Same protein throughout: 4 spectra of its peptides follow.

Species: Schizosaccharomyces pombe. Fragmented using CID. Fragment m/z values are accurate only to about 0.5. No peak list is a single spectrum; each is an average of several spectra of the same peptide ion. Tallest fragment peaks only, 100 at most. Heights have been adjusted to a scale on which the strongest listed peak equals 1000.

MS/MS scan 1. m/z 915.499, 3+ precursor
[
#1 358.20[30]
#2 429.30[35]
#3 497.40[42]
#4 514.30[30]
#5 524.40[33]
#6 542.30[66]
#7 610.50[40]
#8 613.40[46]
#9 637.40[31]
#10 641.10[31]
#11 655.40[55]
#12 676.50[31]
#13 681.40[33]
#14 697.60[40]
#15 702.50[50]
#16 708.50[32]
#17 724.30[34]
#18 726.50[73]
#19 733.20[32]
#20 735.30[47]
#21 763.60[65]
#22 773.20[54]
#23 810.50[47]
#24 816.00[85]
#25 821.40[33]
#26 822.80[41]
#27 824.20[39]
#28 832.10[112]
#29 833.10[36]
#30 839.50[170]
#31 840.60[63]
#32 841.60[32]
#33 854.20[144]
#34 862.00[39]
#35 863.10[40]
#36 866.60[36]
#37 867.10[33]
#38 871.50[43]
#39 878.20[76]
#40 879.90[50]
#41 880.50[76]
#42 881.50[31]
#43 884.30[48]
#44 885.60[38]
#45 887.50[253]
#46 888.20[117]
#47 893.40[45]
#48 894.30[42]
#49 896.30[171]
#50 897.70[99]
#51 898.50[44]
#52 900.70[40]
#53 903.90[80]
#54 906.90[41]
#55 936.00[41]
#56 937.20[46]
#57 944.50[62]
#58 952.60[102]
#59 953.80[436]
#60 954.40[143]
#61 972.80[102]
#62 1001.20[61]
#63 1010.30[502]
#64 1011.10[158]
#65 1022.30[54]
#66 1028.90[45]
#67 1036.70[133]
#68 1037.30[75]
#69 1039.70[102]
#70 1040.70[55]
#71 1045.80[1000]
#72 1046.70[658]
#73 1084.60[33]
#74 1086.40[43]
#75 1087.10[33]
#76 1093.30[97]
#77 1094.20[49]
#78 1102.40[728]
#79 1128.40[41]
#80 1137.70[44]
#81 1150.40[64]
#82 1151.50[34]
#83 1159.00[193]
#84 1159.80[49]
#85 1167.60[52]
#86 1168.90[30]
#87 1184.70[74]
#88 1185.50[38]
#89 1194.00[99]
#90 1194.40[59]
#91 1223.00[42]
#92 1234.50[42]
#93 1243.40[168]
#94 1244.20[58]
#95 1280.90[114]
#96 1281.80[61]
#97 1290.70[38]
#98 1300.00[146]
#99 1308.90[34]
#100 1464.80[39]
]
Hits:
- LADELIALDQHSSALQSLHETIVLK, 0.99
Explained peaks: y6+ at 702.50 | y8+ at 952.60 | y9+ at 1039.70 | y10+ at 1167.60 | y12++ at 676.50 | y14++ at 763.60 | y15++ at 832.10 | y16++ at 896.30 | y18++ at 1010.30 | y19++ at 1045.80 | y20++ at 1102.40 | y21++ at 1159.00 | y22+++ at 816.00 | b4+ at 429.30 | b5+ at 542.30 | b6+ at 655.40 | b7+ at 726.50 | b9+ at 954.40 | b14+ at 1464.80 | b22++ at 1194.00 | b23++ at 1243.40 | b24++ at 1300.00 | y19-H2O++ at 1036.70 | y20-H2O++ at 1093.30 | b6-H2O+ at 637.40 | b17-H2O++ at 888.20 | y7+ or b8+ at 839.50 | y17++ or b18++ at 953.80 | y23++ or y11+ at 1280.90 | y9+ isotope at 1040.70

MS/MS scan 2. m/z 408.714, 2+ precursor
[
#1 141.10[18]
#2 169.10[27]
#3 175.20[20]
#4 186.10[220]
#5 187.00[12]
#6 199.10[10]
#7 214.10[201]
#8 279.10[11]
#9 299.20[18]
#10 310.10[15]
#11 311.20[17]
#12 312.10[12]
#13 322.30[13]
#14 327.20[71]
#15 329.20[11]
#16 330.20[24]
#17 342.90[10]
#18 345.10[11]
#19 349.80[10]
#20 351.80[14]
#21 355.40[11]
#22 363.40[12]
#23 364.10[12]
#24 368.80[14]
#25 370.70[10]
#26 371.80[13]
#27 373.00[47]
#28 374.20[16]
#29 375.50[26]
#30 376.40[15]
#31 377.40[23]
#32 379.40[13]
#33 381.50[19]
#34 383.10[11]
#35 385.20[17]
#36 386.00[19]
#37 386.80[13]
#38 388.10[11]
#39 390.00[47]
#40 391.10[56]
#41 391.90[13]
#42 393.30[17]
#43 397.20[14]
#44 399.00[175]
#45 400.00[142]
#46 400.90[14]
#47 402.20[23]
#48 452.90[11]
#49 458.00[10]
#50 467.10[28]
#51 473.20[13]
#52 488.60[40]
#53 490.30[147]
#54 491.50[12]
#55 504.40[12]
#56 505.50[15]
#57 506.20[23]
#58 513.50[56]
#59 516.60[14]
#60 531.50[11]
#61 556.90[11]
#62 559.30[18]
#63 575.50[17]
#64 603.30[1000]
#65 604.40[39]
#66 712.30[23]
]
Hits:
- NVIDAER, 0.99
Explained peaks: y1+ at 175.20 | y3+ at 375.50 | y4+ at 490.30 | y5+ at 603.30 | b2+ at 214.10 | b3+ at 327.20 | b5+ at 513.50 | a2+ at 186.10 | y5+ isotope at 604.40

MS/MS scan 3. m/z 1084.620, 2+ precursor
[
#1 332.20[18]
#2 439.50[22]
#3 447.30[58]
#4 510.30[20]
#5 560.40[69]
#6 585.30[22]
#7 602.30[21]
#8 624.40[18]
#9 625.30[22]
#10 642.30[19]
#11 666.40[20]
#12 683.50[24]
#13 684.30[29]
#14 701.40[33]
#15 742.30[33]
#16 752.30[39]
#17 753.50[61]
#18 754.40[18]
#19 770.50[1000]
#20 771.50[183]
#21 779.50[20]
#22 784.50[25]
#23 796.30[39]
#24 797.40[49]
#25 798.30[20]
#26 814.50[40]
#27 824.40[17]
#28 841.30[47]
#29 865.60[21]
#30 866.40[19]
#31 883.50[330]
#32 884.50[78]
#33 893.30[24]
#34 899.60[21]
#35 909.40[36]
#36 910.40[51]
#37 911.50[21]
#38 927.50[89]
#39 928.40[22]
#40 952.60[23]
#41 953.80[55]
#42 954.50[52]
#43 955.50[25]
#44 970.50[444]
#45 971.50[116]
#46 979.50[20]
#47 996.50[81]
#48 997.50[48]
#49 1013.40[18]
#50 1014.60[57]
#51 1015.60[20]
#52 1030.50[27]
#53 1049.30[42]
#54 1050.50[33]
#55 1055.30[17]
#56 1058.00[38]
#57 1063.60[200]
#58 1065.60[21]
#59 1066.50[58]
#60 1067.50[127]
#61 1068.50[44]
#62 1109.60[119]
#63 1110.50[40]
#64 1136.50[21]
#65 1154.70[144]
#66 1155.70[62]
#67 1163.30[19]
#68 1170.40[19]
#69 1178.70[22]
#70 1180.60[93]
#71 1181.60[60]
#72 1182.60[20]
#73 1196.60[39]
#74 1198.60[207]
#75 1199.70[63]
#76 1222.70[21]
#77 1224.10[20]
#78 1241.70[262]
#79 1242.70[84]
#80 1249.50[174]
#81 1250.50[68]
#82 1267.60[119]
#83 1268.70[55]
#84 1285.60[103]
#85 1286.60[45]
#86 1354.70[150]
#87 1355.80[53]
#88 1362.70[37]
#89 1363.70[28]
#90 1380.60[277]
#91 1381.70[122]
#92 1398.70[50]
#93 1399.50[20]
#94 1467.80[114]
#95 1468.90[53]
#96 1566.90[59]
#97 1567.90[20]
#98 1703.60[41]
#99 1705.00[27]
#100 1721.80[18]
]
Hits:
- PATANFVILSALSIPIIDANK, 0.90
- APTANFVILSALSIPIIDANK, 0.05
These differ by one swap of neighbours.
Explained peaks (best match): y3+ at 332.20 | y4+ at 447.30 | y5+ at 560.40 | y7+ at 770.50 | y8+ at 883.50 | y9+ at 970.50 | y11+ at 1154.70 | y12+ at 1241.70 | y13+ at 1354.70 | y14+ at 1467.80 | y15+ at 1566.90 | b6+ at 602.30 | b7+ at 701.40 | b8+ at 814.50 | b9+ at 927.50 | b10+ at 1014.60 | b12+ at 1198.60 | b13+ at 1285.60 | b14+ at 1398.70 | y8-H2O+ at 865.60 | y9-H2O+ at 952.60 | y10-H2O+ at 1065.60 | y10-NH3+ at 1066.50 | b6-NH3+ at 585.30 | b7-NH3+ at 684.30 | b8-H2O+ at 796.30 | b8-NH3+ at 797.40 | b9-H2O+ at 909.40 | b9-NH3+ at 910.40 | b10-H2O+ at 996.50 | b11-H2O+ at 1067.50 | b12-H2O+ at 1180.60 | b13-H2O+ at 1267.60 | b14-H2O+ at 1380.60 | b17-NH3+ at 1705.00 | a9+ at 899.60 | y7+ isotope at 771.50 | b8-NH3+ isotope at 798.30 | y8+ isotope at 884.50 | b9-NH3+ isotope at 911.50 | b9+ isotope at 928.40 | y9+ isotope at 971.50 | b10+ isotope at 1015.60 | y11+ isotope at 1155.70 | b12+ isotope at 1199.70 | y12+ isotope at 1242.70 | b13+ isotope at 1286.60 | y13+ isotope at 1355.80 | b14+ isotope at 1399.50 | y14+ isotope at 1468.90 | y15+ isotope at 1567.90

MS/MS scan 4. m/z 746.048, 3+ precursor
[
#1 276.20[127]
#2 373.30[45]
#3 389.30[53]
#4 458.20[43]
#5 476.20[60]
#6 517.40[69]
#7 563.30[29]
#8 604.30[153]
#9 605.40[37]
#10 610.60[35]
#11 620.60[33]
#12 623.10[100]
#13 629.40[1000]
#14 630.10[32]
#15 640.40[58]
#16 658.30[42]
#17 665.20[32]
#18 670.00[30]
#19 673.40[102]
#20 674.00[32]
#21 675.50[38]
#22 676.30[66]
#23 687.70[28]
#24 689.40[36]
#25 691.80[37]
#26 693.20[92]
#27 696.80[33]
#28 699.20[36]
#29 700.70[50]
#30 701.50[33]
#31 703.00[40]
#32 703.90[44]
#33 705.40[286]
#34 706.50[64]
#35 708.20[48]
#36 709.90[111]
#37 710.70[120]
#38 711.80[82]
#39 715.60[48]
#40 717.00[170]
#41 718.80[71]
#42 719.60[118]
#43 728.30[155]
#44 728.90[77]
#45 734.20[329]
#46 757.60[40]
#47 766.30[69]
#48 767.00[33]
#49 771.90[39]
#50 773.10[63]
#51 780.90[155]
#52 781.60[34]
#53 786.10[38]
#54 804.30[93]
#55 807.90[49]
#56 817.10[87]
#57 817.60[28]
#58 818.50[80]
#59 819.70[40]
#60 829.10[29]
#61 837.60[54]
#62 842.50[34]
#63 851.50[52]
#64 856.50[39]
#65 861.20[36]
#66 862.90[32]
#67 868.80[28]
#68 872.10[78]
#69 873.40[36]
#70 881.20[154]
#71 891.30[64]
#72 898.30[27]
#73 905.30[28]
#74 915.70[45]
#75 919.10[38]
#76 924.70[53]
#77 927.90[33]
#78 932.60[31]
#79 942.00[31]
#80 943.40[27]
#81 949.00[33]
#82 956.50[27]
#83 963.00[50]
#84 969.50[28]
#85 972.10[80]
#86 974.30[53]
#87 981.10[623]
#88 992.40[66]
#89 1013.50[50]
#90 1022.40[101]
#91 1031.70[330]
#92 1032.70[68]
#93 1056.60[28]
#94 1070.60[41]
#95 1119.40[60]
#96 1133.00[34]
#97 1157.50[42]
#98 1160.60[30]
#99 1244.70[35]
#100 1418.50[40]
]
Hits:
- SSDSVSLQSTPSELITSQLTR, 0.99
Explained peaks: y2+ at 276.20 | y3+ at 389.30 | y4+ at 517.40 | y5+ at 604.30 | y6+ at 705.40 | y7+ at 818.50 | y11+ at 1244.70 | y11++ at 623.10 | y12++ at 673.40 | y13++ at 717.00 | y14++ at 780.90 | y15++ at 837.60 | y16++ at 881.20 | b5+ at 476.20 | b6+ at 563.30 | b7+ at 676.30 | b8+ at 804.30 | b10+ at 992.40 | b14++ at 709.90 | b16++ at 817.10 | b19++ at 981.10 | b5-H2O+ at 458.20 | b7-H2O+ at 658.30 | b9-H2O+ at 873.40 | b20-H2O++ or y19-H2O++ at 1022.40 | y19++ or b20++ at 1031.70 | y5+ isotope at 605.40 | y6+ isotope at 706.50

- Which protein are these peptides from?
  Eukaryotic translation initiation factor 3 subunit A (tif32, O74760).

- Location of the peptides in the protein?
  LADELIALDQHSSALQSLHETIVLK (14-38), PATANFVILSALSIPIIDANK (310-330), SSDSVSLQSTPSELITSQLTR (498-518), NVIDAER (768-774).

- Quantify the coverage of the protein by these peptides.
  Covered residues: 74/932 (8%).